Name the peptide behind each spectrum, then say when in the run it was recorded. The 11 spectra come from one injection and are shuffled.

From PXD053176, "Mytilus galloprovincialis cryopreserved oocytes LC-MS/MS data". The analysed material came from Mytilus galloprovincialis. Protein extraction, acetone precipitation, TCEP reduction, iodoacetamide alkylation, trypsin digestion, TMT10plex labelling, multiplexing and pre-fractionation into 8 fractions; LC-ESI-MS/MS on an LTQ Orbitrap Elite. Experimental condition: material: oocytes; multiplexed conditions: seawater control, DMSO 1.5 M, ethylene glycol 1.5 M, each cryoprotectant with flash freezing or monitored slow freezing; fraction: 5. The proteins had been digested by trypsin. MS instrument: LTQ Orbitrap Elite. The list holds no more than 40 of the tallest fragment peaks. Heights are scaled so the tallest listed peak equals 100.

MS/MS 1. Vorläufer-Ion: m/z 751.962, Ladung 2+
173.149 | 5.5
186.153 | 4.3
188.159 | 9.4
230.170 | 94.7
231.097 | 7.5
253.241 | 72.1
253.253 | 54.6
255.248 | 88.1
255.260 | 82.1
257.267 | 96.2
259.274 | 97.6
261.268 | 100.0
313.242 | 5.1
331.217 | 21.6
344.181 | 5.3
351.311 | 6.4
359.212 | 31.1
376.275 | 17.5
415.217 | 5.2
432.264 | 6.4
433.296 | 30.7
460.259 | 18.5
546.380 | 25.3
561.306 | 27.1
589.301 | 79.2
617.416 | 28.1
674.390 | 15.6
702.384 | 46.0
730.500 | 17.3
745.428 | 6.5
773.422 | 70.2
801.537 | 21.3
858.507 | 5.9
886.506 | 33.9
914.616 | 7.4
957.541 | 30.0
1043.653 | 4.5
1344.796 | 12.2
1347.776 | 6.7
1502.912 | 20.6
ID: [TMT6plex]-ETEIALALGK[TMT6plex] (confidence 0.99)
Assignments: whole tag 230.170; a1 331.217; internal TEI 344.181; b1 359.212; y1 376.275; internal TEIA 415.217; a2 432.264; y2 433.296; b2 460.259; y3 546.380; a3 561.306; b3 589.301; y4 617.416; a4 674.390; b4 702.384; y5 730.500; a5 745.428; b5 773.422; y6 801.537; a6 858.507; b6 886.506; y7 914.616; b7 957.541; prec 1502.912
Retention time: 133.6 min

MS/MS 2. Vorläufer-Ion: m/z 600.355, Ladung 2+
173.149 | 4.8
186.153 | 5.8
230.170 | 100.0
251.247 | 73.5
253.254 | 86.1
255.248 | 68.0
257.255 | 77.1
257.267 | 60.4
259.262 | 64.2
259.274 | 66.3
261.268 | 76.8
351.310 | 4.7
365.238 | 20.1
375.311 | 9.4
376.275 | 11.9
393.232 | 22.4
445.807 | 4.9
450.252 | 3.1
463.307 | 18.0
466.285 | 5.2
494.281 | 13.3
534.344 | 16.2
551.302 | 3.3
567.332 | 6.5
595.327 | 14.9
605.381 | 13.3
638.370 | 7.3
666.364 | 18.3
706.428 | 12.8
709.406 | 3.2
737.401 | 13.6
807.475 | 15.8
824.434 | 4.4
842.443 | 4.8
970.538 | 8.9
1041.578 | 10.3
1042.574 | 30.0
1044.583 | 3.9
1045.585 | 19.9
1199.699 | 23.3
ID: [TMT6plex]-YTTAASK[TMT6plex] (confidence 0.99)
Assignments: whole tag 230.170; a1 365.238; y1 376.275; b1 393.232; y2 463.307; a2 466.285; b2 494.281; y3 534.344; a3 567.332; b3 595.327; y4 605.381; a4 638.370; b4 666.364; y5 706.428; a5 709.406; b5 737.401; y6 807.475; b6 824.434; prec 1199.699
Retention time: 69.7 min

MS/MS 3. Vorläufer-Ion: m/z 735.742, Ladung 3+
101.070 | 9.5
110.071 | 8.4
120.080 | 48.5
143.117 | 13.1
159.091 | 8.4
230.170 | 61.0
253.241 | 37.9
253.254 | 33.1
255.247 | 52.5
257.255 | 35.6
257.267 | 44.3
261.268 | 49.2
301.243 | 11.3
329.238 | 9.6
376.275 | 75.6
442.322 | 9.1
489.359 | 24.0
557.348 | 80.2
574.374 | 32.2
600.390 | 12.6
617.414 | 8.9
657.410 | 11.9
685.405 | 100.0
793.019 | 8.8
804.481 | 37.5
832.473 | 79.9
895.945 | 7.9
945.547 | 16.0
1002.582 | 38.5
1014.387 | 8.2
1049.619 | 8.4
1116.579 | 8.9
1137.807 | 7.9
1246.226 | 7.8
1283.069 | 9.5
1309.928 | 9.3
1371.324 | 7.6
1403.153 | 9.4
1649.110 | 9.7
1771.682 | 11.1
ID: [TMT6plex]-VLDQFIGLQDDDQIK[TMT6plex] (confidence 0.99)
Assignments: Imm-Q 101.070; Imm-F 120.080; whole tag 230.170; a1 301.243; b1 329.238; y1 376.275; b2 442.322; y2 489.359; b3 557.348; y3-NH3 600.390; y3 617.414; a4 657.410; b4 685.405; a5 804.481; b5 832.473; b7 1002.582
Retention time: 166.5 min

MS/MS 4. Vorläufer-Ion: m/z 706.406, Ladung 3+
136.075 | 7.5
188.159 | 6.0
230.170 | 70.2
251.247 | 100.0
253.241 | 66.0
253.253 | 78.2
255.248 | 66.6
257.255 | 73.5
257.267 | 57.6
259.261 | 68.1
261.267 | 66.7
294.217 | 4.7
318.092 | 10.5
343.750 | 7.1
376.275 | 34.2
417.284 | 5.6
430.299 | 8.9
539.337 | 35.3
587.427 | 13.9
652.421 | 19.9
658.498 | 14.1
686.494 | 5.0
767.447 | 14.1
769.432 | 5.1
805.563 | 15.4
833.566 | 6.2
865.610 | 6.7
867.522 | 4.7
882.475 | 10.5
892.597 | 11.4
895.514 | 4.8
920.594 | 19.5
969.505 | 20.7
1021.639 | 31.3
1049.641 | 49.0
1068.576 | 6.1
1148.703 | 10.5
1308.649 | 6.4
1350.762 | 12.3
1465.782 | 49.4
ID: [TMT6plex]-K[TMT6plex]VFSEVSDDLYK[TMT6plex] (confidence 0.99)
Assignments: Imm-Y 136.075; whole tag 230.170; b1(2+) 294.217; internal SDD 318.092; b2(2+) 343.750; y1 376.275; b3(2+) 417.284; y2 539.337; b1 587.427; y3 652.421; a2 658.498; b2 686.494; y4 767.447; a3 805.563; b3 833.566; y5 882.475; a4 892.597; b4 920.594; y6 969.505; a5 1021.639; b5 1049.641; y7 1068.576; b6 1148.703; b8 1350.762; b9 1465.782
Retention time: 122.7 min

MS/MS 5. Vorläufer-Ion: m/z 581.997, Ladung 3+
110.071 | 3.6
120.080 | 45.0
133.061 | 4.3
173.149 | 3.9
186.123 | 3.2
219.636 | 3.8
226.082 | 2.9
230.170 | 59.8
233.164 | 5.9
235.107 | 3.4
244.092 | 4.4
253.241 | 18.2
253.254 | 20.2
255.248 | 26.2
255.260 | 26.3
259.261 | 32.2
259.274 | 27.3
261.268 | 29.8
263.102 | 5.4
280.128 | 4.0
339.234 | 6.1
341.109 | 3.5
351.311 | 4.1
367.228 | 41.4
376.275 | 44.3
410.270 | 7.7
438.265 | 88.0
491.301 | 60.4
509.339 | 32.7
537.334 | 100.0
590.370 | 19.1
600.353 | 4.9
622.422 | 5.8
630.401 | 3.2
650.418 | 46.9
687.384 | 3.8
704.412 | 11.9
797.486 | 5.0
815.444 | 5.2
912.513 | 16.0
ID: [TMT6plex]-HAVLFDQNVDK[TMT6plex] (confidence 0.99)
Assignments: Imm-H 110.071; Imm-F 120.080; b2(2+) 219.636; whole tag 230.170; internal FD-CO 235.107; internal DQ 244.092; internal FD 263.102; a1 339.234; b1 367.228; y1 376.275; a2 410.270; b2 438.265; y2 491.301; a3 509.339; b3 537.334; y3 590.370; a4 622.422; b4 650.418; y4-NH3 687.384; y4 704.412; b5 797.486; y5-NH3 815.444; b6 912.513
Retention time: 96.0 min

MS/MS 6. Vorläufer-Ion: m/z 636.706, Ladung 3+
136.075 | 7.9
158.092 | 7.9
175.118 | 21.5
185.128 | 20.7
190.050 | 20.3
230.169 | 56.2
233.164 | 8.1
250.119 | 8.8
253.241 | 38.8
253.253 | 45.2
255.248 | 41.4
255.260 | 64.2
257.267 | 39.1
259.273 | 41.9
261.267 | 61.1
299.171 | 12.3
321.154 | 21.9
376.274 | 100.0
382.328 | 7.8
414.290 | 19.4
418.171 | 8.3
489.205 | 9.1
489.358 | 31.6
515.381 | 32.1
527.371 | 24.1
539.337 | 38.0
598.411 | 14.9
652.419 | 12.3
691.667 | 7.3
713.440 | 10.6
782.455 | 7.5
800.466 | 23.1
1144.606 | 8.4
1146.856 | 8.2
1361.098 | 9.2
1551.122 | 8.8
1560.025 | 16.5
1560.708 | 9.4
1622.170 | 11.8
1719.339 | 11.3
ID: [TMT6plex]-ALIADSLDDILYK[TMT6plex] (confidence 0.99)
Assignments: Imm-Y 136.075; whole tag 230.169; y1 376.274; b2 414.290; b3 527.371; y2 539.337; b4 598.411; y3 652.419; b5 713.440; b6-H2O 782.455; b6 800.466
Retention time: 184.1 min

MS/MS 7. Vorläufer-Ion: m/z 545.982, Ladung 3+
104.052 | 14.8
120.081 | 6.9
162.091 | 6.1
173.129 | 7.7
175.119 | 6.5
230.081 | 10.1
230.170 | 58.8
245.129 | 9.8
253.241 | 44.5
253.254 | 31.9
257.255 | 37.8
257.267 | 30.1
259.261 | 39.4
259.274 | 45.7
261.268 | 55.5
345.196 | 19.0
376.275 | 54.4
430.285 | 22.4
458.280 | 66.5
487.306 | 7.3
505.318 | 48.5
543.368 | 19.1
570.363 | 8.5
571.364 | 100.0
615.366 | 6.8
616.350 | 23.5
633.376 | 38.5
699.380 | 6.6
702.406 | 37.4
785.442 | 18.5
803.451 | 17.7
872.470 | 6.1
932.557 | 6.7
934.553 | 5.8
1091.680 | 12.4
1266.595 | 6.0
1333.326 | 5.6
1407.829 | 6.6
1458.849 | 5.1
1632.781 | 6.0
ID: [TMT6plex]-DLLMTSIQEK[TMT6plex] (confidence 0.99)
Assignments: Imm-M 104.052; whole tag 230.170; internal LM 245.129; b1 345.196; y1 376.275; a2 430.285; b2 458.280; y2-H2O 487.306; y2 505.318; a3 543.368; b3 571.364; y3-H2O 615.366; y3-NH3 616.350; y3 633.376; b4 702.406; b5-H2O 785.442; b5 803.451; b6-H2O 872.470
Retention time: 132.6 min

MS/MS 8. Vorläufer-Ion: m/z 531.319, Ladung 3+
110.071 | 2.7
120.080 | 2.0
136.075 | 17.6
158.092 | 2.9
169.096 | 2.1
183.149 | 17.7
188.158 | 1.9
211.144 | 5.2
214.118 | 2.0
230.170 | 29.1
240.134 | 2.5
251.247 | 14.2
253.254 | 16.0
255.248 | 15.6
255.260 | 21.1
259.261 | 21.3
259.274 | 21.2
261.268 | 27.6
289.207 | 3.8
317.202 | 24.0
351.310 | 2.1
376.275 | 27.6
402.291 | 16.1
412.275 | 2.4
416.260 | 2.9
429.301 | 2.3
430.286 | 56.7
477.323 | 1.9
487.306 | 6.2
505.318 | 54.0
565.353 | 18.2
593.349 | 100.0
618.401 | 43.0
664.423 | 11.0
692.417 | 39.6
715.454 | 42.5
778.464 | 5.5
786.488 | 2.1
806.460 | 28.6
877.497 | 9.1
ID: [TMT6plex]-SIYVNAPLEK[TMT6plex] (confidence 0.99)
Assignments: Imm-Y 136.075; internal AP 169.096; internal PL-CO 183.149; internal PL 211.144; internal VN 214.118; whole tag 230.170; a1 289.207; b1 317.202; y1 376.275; a2 402.291; b2-H2O 412.275; b2 430.286; y2-H2O 487.306; y2 505.318; a3 565.353; b3 593.349; y3 618.401; a4 664.423; b4 692.417; y4 715.454; a5 778.464; y5 786.488; b5 806.460; b6 877.497
Retention time: 117.9 min

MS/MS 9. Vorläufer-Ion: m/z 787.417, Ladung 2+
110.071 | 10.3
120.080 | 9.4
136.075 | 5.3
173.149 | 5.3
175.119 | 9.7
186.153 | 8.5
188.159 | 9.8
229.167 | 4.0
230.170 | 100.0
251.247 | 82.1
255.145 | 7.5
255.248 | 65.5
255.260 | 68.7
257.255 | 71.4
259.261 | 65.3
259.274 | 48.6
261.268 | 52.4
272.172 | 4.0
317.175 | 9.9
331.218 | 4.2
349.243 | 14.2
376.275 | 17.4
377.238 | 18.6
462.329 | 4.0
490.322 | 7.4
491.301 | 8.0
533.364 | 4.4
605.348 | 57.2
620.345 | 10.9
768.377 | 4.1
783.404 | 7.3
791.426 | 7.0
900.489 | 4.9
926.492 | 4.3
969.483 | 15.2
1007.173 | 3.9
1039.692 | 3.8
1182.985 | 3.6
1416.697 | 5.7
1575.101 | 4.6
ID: [TMT6plex]-FLDWYEDK[TMT6plex] (confidence 0.99)
Assignments: Imm-F 120.080; Imm-Y 136.075; whole tag 230.170; a1 349.243; y1 376.275; b1 377.238; a2 462.329; b2 490.322; y2 491.301; b3 605.348; y3 620.345; y4 783.404; b4 791.426; y5 969.483
Retention time: 158.4 min

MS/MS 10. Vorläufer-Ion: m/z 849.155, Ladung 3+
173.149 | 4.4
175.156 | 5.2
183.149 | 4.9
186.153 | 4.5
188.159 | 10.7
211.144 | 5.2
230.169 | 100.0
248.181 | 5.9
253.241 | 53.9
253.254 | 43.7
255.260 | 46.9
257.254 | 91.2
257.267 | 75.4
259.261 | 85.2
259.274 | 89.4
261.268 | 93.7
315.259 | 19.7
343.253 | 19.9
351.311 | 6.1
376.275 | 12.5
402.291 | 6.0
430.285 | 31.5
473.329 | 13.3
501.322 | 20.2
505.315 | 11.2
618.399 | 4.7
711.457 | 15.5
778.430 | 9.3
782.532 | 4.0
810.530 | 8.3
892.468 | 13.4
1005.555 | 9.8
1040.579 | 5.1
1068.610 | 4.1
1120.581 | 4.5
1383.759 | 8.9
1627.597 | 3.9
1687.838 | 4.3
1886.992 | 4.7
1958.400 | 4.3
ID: [TMT6plex]-LSAPLVEEK[TMT6plex]DINC[Carbamidomethyl]LEK[TMT6plex] (confidence 0.99)
Assignments: whole tag 230.169; a1 315.259; b1 343.253; y1 376.275; a2 402.291; b2 430.285; a3 473.329; b3 501.322; y2 505.315; y3 618.399; b5 711.457; y4 778.430; a6 782.532; b6 810.530; y5 892.468; y6 1005.555; b8 1068.610; y7 1120.581
Retention time: 131.3 min

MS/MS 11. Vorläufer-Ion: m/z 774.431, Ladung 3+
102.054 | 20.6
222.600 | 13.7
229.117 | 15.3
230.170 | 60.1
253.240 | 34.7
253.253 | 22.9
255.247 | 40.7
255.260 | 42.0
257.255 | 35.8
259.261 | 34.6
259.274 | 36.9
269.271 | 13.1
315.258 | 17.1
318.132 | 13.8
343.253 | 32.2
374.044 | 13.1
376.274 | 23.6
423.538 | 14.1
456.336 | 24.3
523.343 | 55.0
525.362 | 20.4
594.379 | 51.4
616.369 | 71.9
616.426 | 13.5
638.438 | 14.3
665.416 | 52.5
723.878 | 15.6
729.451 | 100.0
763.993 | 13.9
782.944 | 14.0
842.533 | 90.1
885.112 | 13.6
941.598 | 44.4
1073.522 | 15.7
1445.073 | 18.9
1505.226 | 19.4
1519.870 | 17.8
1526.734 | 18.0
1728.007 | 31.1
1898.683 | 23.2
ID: [TMT6plex]-LLC[Carbamidomethyl]IIVENEEDVAAFK[TMT6plex] (confidence 0.99)
Assignments: Imm-E 102.054; internal VE 229.117; whole tag 230.170; a1 315.258; b1 343.253; y1 376.274; b2 456.336; y2 523.343; y3 594.379; b3 616.369; y4 665.416; b4 729.451; b5 842.533; b6 941.598
Retention time: 198.7 min